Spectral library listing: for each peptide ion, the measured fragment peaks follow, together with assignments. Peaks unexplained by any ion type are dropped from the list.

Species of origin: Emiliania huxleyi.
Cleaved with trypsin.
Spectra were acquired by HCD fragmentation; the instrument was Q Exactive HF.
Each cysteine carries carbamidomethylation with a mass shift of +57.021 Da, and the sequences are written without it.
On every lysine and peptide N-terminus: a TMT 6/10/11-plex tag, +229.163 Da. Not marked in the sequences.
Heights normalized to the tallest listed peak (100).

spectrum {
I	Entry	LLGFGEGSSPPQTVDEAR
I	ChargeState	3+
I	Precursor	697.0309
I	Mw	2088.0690
# Product m/z	Abund	ion
102.055	9.2	imm(E)
120.081	28.0	imm(F)
157.097	5.4	int SP-CO
158.093	14.8	y1-NH3
159.077	4.2	int GE-CO
167.082	5.6	int SP-H2O
169.061	7.2	int GE-H2O
175.119	36.1	y1
185.092	5.5	int SP
187.072	20.8	int GE
195.113	5.3	int PP
226.119	17.3	int PQ
229.130	5.1	y2-NH3
230.170	100.0	cleaved tag
244.093	4.7	int GEG
246.156	40.9	y2
315.260	18.5	a1
323.172	4.9	int PPQ
343.255	34.4	b1
375.199	24.0	y3
456.339	15.8	b2
458.231	10.8	y8²⁺
490.226	9.1	y4
506.757	10.8	y9²⁺
513.360	38.7	b3
589.294	5.4	y5
632.433	11.5	a4
638.315	4.4	int PPQTVD
660.429	23.2	b4
690.342	16.3	y6
717.451	17.0	b5
801.374	4.1	y7-NH3
846.493	10.2	b6
903.514	6.3	b7
915.454	23.0	y8
1012.509	6.0	y9
}
P(correct): 99%

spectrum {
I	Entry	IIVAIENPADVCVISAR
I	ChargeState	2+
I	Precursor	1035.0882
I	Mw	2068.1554
# Product m/z	Abund	ion
141.102	1.2	int PA-CO
158.093	3.8	y1-NH3
169.097	2.0	int PA
175.119	9.0	y1
185.165	1.9	int IV-CO
213.160	1.2	int IV
230.171	100.0	cleaved tag
232.112	2.0	int VC-CO
246.156	2.1	y2
260.107	4.8	int VC
284.124	11.0	int PAD
315.260	35.5	a1
316.162	1.2	y3-NH3
333.189	1.1	y3
343.255	61.0	b1
359.175	2.4	int VCV
428.344	7.6	a2
446.273	2.1	y4
456.339	43.3	b2
527.412	3.6	a3
555.407	27.2	b3
598.450	1.0	a4
626.444	27.1	b4
705.372	2.6	y6
739.528	5.3	b5
804.441	12.0	y7
868.570	4.6	b6
919.467	2.1	y8
982.613	5.0	b7
1087.559	5.5	y10
1443.726	1.0	y13
}
P(correct): 99%

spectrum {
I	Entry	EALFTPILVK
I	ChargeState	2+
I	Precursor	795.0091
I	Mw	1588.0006
# Product m/z	Abund	ion
102.055	2.9	imm(E)
120.081	43.2	imm(F)
181.097	2.9	int TP-H2O
183.150	11.9	int PI-CO
199.108	3.8	int TP
211.144	10.4	int PI
230.170	100.0	cleaved tag
324.228	6.3	int PIL
331.218	16.5	a1
359.213	39.3	b1
376.276	53.4	y1
402.255	11.6	a2
430.250	44.7	b2
475.345	16.5	y2
515.340	10.4	a3
543.334	36.7	b3
588.429	11.9	y3
662.408	5.6	a4
690.402	13.5	b4
773.439	4.0	b5-H2O
791.451	8.2	b5
798.565	13.1	y5
899.612	2.7	y6
}
P(correct): 99%